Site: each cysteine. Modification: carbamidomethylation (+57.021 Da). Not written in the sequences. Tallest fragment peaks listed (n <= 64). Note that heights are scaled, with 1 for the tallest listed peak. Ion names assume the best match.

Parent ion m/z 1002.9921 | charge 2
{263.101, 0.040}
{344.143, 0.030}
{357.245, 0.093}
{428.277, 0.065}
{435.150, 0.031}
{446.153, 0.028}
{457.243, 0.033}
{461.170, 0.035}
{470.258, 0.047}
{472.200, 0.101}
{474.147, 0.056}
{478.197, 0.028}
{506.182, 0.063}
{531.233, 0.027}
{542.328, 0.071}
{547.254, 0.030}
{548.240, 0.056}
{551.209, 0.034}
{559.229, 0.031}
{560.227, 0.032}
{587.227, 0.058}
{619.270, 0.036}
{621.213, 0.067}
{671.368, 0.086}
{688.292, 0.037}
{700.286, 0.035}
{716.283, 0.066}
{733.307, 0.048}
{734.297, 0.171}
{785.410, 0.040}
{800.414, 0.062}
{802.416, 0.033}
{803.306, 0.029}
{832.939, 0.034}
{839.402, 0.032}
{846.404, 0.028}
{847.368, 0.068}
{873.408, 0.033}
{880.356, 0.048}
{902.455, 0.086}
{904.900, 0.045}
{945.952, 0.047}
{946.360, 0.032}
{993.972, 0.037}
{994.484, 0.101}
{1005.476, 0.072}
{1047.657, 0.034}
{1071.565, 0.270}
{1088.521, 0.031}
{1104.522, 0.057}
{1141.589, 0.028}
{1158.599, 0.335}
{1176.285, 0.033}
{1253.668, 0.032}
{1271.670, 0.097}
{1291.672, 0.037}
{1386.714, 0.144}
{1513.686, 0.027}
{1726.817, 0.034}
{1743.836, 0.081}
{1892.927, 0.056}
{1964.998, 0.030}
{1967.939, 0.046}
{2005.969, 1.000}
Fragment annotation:
* 446.153 = a5
* 474.147 = b5
* 587.227 = b6
* 716.283 = b7-H2O
* 734.297 = b7
* 847.368 = b8
* 993.972 = p-H2O++
* 994.484 = p-NH3++
* 1071.565 = y10
* 1158.599 = y11
* 1253.668 = y12-H2O
* 1271.670 = y12
Peptide matches:
1. GDDEGIFISRVSEEGPAAR - 0.90
Modified residues: none; Monoisotopic mass: 2003.9548 Da; Error: +7.4 ppm; Explained intensity: 28%; Stretches of unproven order: G1-G5, R10-R19

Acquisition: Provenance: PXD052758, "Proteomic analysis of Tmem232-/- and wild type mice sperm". The biological source of the sample is Mus musculus. The peptides come from proteins digested with trypsin. The data come from timsTOF Pro. These are deconvoluted peaks, so an ion of higher charge, the precursor included, can appear at its 1+ m/z.